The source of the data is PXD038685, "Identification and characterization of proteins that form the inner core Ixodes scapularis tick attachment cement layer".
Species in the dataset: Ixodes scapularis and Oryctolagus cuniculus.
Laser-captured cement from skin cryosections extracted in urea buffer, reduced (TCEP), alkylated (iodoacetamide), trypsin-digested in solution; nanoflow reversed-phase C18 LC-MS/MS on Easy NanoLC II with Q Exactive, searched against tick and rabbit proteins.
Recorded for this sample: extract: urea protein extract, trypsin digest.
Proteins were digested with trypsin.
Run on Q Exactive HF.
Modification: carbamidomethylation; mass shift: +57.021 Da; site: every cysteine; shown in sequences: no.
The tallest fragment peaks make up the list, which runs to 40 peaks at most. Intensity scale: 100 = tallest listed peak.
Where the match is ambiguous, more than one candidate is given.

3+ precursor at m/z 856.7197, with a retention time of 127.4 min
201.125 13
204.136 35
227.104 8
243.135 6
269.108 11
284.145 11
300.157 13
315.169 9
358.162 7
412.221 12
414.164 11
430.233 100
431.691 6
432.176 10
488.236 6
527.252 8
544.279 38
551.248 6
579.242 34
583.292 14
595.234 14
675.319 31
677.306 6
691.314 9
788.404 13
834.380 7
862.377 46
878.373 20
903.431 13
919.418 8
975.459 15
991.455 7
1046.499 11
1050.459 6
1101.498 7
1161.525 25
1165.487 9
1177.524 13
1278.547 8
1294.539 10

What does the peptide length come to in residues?
It has 21 residues.

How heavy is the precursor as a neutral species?
2567.137 Da [(m/z − 1.00728) × 3].

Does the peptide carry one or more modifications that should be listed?
Yes, the following: oxidation on M13.

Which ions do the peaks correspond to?
y2+ +GK 204.136
y4+ +PE 430.233
y5+ +N 544.279
y6+ +M 675.319
y7+ +I 788.404
y8+ +D 903.431
y9+ +M(ox) 1050.459
y10+ +D 1165.487
y11+ +E 1294.539
b2+ +HM 269.108
b3+ +Y 432.176
b4+ +F 579.242
b6+ +PW 862.377
b6++ 431.691
b7+ +L 975.459
b7++ 488.236
b8+ +A 1046.499
b9+ +D 1161.525
y3-H2O+ 315.169
y4-H2O+ 412.221
y5-NH3+ 527.252
y10-CH4SO+ 1101.498
b3-H2O+ 414.164
a4+ 551.248
a6+ 834.380
int(PE) 227.104
int(IE) 243.135
int(LAD) 300.157
int(DIE) 358.162
int(PWLAD) 583.292

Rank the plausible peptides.
#1 HMYFPWLADIEDM(ox)DIMNPEGK (high, 99%)

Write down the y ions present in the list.
y2, y4, y5, y6, y7, y8, y9, y10 and y11.